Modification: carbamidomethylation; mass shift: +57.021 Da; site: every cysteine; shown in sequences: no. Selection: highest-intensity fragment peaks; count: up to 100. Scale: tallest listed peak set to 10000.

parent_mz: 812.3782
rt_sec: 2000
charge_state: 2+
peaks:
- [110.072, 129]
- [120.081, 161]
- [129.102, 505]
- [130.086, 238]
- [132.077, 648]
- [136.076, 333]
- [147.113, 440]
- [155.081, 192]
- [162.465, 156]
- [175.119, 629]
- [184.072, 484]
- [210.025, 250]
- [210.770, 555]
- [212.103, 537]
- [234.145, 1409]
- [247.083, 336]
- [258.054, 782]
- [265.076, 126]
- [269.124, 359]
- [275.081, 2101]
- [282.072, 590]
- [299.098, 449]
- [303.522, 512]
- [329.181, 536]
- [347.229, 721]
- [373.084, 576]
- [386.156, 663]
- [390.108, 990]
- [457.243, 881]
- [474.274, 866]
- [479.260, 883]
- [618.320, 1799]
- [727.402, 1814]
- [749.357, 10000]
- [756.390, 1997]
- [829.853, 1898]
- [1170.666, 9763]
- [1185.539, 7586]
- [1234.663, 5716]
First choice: NCDPNGPLM[+15.9949]VYISK
ID confidence: 0.90
Also possible: nothing close
Modified residues: oxidation on M9
Formula: C69H110N18O23S2
Calculated mass: 1622.7433 Da
Share of listed intensity explained: 20%
Protein match: Elongation factor Tu, chloroplastic (CHLRE_12g516200v5, A8JHX9)
Neutral mass: 1622.742 Da
Stretches of unproven order: N1-C2, P4-L8, M9-Y11
Fragment annotation: 129.102 y1-H2O; 130.086 y1-NH3; 136.076 immonium Y; 147.113 y1; 234.145 y2; 247.083 a2; 258.054 b2-NH3; 269.124 int(PNG); 275.081 b2; 347.229 y3; 373.084 b3-NH3; 390.108 b3; 479.260 int(PNGPL); 756.390 y6

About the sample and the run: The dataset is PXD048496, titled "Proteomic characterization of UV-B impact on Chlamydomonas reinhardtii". The origin of the sample is Chlamydomonas reinhardtii. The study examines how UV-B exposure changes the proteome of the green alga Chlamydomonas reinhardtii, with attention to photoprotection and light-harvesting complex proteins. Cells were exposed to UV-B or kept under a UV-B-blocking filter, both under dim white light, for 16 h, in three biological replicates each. Experimental condition: material: cells, membrane-enriched pellet; treatment: control (UV-B blocked); time: 16 h; medium: High Salt Medium. The enzyme used for digestion was trypsin. Instrument used: Q Exactive HF.